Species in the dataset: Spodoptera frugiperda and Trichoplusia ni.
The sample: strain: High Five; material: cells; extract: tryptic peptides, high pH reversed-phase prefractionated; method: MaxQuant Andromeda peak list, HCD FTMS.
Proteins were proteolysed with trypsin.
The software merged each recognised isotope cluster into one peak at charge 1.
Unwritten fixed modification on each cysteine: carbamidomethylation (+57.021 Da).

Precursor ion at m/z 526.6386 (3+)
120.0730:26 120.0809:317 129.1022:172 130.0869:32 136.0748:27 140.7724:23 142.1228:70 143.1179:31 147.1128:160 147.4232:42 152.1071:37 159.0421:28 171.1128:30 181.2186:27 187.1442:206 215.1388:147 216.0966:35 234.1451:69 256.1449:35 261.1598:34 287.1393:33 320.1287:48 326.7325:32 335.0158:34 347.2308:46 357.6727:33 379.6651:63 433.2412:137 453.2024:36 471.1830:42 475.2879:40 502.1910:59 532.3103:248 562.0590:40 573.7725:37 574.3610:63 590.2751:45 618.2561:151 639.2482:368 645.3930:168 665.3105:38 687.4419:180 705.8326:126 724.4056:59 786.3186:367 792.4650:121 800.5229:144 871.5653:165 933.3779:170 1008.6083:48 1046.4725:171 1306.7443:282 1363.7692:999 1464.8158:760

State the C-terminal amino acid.
The residue is lysine (K).

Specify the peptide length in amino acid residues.
Residue count: 15.

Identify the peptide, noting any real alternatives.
{"LTGPNSHAILVQSLK": 0.99}

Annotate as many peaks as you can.
* 129.1022 = y1-H2O
* 130.0869 = y1-NH3
* 147.1128 = y1
* 187.1442 = a2
* 215.1388 = b2
* 216.0966 = int QS
* 347.2308 = y3
* 475.2879 = y4
* 574.3610 = y5
* 687.4419 = y6
* 724.4056 = y14-NH3 2+
* 800.5229 = y7
* 871.5653 = y8
* 1008.6083 = y9
* 1306.7443 = y12
* 1363.7692 = y13
* 1464.8158 = y14

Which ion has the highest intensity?
m/z 1363.7692 represents y13, namely the last 13 residues (GPNSHAILVQSLK), charge 1+.